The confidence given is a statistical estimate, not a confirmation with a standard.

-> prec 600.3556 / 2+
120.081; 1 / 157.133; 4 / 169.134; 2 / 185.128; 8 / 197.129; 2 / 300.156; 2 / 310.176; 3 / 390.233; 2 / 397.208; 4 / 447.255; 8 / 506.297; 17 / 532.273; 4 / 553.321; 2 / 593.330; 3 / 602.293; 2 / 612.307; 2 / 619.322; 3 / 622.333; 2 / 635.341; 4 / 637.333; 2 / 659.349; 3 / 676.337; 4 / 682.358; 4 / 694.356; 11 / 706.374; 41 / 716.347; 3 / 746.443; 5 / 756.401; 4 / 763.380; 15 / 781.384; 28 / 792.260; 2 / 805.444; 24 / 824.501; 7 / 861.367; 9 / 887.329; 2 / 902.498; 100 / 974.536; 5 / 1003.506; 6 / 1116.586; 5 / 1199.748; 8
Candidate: LALPVAEPVYK
Posterior probability: 99%
Calculated monoisotopic mass: 1198.6962 Da | Precursor mass error: +0.4 ppm | Intensity explained: 59% | Bond coverage: 7 of 10 | Neutral mass: 1198.697 Da | Residues the ladder does not order: L1-A2, P8-V9, Y10-K11
Fragment annotation:
902.498: y8
706.374: y6
805.444: y7
506.297: y4
185.128: b2
397.208: internal-PVAE
157.133: a2
635.341: y5
310.176: y2
593.330: internal-PVAEPV
169.134: internal-PV-CO
197.129: internal-PV
300.156: internal-VAE

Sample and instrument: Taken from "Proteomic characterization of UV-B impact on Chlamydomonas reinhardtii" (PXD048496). The specimen is from Chlamydomonas reinhardtii. Proteolysis was carried out with trypsin. Spectrometer: Q Exactive HF.